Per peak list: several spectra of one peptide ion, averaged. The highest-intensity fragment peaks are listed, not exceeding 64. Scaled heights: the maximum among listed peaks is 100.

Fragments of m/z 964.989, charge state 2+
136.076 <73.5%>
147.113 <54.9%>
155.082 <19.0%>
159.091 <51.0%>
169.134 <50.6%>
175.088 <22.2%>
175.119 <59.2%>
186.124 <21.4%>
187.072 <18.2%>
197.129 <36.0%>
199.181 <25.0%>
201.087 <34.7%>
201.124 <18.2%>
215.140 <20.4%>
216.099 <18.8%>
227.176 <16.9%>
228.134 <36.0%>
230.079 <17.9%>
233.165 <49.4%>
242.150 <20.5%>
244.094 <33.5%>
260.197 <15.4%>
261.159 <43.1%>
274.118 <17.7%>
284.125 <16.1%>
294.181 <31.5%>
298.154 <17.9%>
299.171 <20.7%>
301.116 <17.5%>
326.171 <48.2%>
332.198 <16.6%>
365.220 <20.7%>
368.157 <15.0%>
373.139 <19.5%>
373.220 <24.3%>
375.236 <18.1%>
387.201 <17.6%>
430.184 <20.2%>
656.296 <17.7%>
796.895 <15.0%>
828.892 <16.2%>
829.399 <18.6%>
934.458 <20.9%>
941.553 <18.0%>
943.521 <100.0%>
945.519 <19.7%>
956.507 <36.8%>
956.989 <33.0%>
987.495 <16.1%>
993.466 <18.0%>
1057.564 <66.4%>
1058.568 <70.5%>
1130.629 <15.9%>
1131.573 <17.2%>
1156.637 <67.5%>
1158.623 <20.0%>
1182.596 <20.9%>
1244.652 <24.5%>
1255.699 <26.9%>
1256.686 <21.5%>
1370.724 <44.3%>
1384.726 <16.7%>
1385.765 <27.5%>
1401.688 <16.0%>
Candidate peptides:
1. GDAWI(+15.99)DVVNPATEAVISR: very strong
Elemental formula: C84H133N23O29
Theoretical neutral mass: 1927.9640 Da
Explained intensity: 32%
Backbone bonds with an ion: 8 of 17
Protein's organism: Escherichia coli
Assignments:
159.091 → W immonium
175.119 → y1
216.099 → a3
244.094 → b3
375.236 → y3
387.201 → internal AWI(+15.99)
943.521 → y9
1057.564 → y10
1058.568 → y10 13C
1156.637 → y11
1255.699 → y12
1256.686 → y12 13C
1370.724 → y13

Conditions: This sample is of Escherichia coli origin. The technique used to fragment the peptides was HCD.